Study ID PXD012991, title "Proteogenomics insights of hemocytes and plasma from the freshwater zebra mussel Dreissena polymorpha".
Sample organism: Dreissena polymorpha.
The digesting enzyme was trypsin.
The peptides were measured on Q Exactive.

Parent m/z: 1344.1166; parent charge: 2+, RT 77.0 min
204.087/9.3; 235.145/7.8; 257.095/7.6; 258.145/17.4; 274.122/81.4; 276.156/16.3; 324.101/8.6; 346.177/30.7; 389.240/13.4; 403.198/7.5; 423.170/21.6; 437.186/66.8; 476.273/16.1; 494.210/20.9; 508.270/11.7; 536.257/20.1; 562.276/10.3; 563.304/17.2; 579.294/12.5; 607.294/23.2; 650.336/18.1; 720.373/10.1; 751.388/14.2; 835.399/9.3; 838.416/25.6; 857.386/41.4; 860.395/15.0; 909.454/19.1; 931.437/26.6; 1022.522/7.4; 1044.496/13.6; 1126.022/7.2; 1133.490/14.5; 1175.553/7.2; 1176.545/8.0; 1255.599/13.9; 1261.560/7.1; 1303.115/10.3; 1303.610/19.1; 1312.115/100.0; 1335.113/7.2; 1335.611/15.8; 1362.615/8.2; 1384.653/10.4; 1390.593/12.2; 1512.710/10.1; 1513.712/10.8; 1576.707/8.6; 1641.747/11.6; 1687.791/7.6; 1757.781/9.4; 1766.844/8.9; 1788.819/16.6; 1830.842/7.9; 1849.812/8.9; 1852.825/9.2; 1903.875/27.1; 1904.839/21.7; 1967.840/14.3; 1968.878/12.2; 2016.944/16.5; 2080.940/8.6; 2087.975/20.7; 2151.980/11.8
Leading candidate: LC[+57.0215]YVALDFEQEM[+15.9949]QIASTSSSLEK and a sodium ion in place of a proton (+21.982 Da), position not fixed by the fragments 90%
Marked peaks: y2 276.156 | y3 389.240 | y4 476.273 | y5 563.304 | y6 650.336 | y7 751.388 | y8 838.416 | y9 909.454 | y14 1576.707 | y16 1852.825 | y17 1967.840 | y18 2080.940 | y19 2151.980 | y20^2+ 1126.022 | b2 274.122 | b3 437.186 | b4 536.257 | b5 607.294 | b6 720.373 | b7 835.399 | b11 1390.593 | b15 1849.812 | y2-18 258.145 | y13-64 1384.653 | y14-64 1512.710 | y16-64 1788.819 | y18-64 2016.944 | y19-64 2087.975 | a5 579.294 | precursor-64^2+ 1312.115 | precursor-18^2+ 1335.113 | precursor-17^2+ 1335.611 | internal C[+57.0215]Y 324.101 | internal C[+57.0215]YV 423.170 | internal C[+57.0215]YVA 494.210 | y14-64 isotope 1513.712